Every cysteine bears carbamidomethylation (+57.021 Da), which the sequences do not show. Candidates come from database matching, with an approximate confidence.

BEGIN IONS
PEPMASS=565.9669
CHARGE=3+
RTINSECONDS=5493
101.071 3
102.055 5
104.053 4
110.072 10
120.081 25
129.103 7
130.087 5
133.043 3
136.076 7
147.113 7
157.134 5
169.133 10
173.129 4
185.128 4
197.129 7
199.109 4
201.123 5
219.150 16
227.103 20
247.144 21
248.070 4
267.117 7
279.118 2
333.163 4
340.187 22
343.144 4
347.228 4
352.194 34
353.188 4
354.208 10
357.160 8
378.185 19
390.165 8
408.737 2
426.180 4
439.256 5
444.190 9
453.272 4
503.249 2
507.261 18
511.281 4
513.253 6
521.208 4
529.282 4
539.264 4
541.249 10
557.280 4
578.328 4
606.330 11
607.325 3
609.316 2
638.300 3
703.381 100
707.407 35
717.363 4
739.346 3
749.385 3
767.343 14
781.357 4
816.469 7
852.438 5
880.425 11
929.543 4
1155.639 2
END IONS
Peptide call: VFMYPELLPVCSLK
Estimated probability: 99%
Mods: only the fixed ones
Molecular formula: C80H126N16O20S2
Monoisotopic mass: 1694.8776 Da
Explained intensity: 79%
Measured neutral mass: 1694.879 Da
Identified fragments:
102.055	Imm-E
104.053	Imm-M
120.081	Imm-F
129.103	y1-H2O
130.087	y1-NH3
133.043	Imm-C(cam)
136.076	Imm-Y
147.113	y1
169.133	PV-CO internal
173.129	SL-CO internal
197.129	PV internal
199.109	PE-CO internal
201.123	SL internal
219.150	a2
227.103	PE internal
247.144	b2
248.070	CS internal
279.118	FM internal
340.187	PEL internal
347.228	y3
352.194	y6++
357.160	PVC internal
378.185	b3
390.165	YPE internal
408.737	y7++
444.190	PVCS internal
453.272	PELL internal
503.249	YPEL internal
507.261	y4
513.253	a4
521.208	MYPE internal
541.249	b4
578.328	y10++
606.330	y5
638.300	b5
703.381	y6
739.346	a6
767.343	b6
816.469	y7
852.438	a7
880.425	b7
929.543	y8
1155.639	y10

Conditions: The sample was obtained from Homo sapiens. Conditions of this sample: extract: whole proteome; method: triplex SILAC (light/medium/heavy), basic reversed-phase fractionation, Q Exactive; silac mix: light DMSO, medium lenalidomide 1 uM, heavy lenalidomide 10 uM; fraction: 07. The protein sample was treated with trypsin for digestion. Peptide fragmentation: HCD.